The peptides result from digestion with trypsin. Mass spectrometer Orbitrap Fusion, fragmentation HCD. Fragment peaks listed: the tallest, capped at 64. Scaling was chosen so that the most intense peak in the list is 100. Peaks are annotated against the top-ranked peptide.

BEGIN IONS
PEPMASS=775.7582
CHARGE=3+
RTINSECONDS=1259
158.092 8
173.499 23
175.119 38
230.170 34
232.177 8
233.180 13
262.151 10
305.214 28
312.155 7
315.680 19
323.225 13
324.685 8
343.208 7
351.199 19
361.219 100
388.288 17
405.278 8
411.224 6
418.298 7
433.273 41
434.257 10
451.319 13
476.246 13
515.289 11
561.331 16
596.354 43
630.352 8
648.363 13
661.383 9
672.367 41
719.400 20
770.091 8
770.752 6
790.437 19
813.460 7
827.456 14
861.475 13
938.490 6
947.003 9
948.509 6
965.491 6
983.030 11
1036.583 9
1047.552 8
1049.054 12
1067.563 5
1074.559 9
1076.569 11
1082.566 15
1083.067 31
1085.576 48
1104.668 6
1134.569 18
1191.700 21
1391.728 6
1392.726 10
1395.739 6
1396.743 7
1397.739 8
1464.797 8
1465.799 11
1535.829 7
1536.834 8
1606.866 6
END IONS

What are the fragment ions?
[(361.22, "y3"), (596.35, "y8++"), (433.27, "b1"), (672.37, "y6"), (175.12, "y1"), (305.21, "whole tag"), (1191.70, "y8"), (719.40, "b4"), (790.44, "b5"), (1134.57, "b9"), (561.33, "b2"), (827.46, "b11++"), (476.25, "y4"), (648.36, "b3"), (861.48, "b6"), (983.03, "b14++"), (1465.80, "y11 isotope"), (262.15, "y2"), (947.00, "y16++"), (1464.80, "y11"), (405.28, "a1"), (1536.83, "y12 isotope"), (158.09, "y1-NH3"), (770.09, "p-NH3+++"), (630.35, "b3-H2O"), (343.21, "y3-H2O"), (312.16, "PVD internal"), (1535.83, "y12"), (1606.87, "y13"), (411.22, "PVDV internal"), (948.51, "b7"), (1104.67, "y7"), (938.49, "y16-NH3++"), (1067.56, "b16-NH3++")]

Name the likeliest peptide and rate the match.
[TMTpro]-QQSAAASADSK[TMTpro]PVDVSR [99%]

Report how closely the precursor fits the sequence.
The calculated m/z comes out at 775.7600, for an error of -2.3 ppm.

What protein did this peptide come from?
Aminoacyl tRNA synthetase complex-interacting multifunctional protein 1 (Aimp1, Q4G079), residues 147 to 163.